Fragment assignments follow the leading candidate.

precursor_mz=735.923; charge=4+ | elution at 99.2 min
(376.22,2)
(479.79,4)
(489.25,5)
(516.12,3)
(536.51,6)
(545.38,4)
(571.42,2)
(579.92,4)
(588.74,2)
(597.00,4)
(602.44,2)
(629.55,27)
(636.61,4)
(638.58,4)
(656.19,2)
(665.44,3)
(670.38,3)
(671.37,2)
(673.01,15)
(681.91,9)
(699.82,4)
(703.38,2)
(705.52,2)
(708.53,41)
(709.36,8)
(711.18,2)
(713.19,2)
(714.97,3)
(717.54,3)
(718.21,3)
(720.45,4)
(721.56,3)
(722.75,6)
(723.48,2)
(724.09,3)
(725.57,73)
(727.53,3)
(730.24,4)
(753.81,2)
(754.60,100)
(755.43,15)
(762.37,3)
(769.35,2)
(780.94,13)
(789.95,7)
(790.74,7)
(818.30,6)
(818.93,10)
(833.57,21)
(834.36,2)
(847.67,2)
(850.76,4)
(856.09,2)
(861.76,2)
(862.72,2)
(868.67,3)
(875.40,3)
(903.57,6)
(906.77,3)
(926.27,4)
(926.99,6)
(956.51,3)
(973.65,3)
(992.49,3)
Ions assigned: 754.60: y9^2, 833.57: y11^2, 903.57: b9, 681.91: b14^2, 629.55: b13-18^2, 673.01: b14-18^2, 708.53: b15-18^2
Call: [Acetyl]-AAPRPSPAISVSVSAPAFYAPQK[TMT6plex]K[TMT6plex] (0.99)
Modifications: acetylation on the N-terminus, a TMT 6/10/11-plex tag on K23 and a TMT 6/10/11-plex tag on K24 | Formula: C130[13C]8H220N32[15N]2O36 | Cleavages seen: 4 of 23 | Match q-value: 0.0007 | Order not fixed by the main ion series: A1-I9, S10-V13, P16-K24

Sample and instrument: Biological source: Homo sapiens. Recorded for this sample: fraction: 18. Proteolytic enzyme: trypsin. Fragmentation: CID; instrument: Orbitrap Fusion Lumos. Low-resolution MS/MS; allow 0.5 m/z on fragment masses.